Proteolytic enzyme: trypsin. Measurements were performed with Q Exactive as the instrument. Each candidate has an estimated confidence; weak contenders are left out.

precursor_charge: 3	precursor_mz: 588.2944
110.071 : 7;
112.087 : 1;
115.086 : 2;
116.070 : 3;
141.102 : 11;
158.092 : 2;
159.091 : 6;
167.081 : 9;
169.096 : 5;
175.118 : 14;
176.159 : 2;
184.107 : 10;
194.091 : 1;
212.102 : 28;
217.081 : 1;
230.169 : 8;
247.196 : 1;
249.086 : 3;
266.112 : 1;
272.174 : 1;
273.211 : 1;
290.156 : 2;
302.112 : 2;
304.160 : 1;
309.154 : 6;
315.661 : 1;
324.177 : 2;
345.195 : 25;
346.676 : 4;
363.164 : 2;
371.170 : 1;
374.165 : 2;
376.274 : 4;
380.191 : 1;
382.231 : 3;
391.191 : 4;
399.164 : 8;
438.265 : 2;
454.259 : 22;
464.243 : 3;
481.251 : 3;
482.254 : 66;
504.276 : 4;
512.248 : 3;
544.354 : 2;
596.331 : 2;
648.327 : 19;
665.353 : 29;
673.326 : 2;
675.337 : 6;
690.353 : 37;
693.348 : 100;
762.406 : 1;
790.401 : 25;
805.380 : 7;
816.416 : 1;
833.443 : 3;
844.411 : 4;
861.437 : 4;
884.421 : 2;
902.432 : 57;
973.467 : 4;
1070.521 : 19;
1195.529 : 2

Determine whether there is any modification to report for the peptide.
Yes, as follows: a TMT 6/10/11-plex tag on the N-terminus.

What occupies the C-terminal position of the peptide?
R, arginine.

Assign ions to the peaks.
mz,ion
175.12,y1 +R
304.16,y2 +E
391.19,y3 +S
504.28,y4 +L
690.35,y5 +W
805.38,y6 +D
902.43,y7 +P
973.47,y8 +A
1070.52,y9 +P
345.20,b1 +[TMT6plex]-D
482.25,b2 +H
290.16,b3^2+ +P
693.35,b4 +N
790.40,b5 +P
861.44,b6 +A
158.09,y1-NH3
374.17,y3-NH3
673.33,y5-NH3
884.42,y7-H2O
464.24,b2-H2O
675.34,b4-H2O
844.41,b6-NH3
454.26,a2
665.35,a4
762.41,a5
833.44,a6
141.10,PA-CO internal
169.10,PA internal
184.11,PN-CO internal
212.10,PN internal
217.08,SE internal
302.11,DW internal
309.15,PNP internal
380.19,PNPA internal
399.16,PDW internal
512.25,PDWL internal
110.07,imm. H
112.09,imm. R-NH3
159.09,imm. W
230.17,intact tag

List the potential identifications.
[TMT6plex]-DHPNPAPDWLSER
Est. probability: 99%
Competing matches: none in contention

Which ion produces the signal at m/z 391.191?
You are looking at y3 at m/z 391.191, which corresponds to the last 3 residues (SER), charge 1+.

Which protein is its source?
Dynein heavy chain (NEMVEDRAFT_v1g229146, A7S0Y2), residues 1043 to 1055.

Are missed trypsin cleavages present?
No missed sites.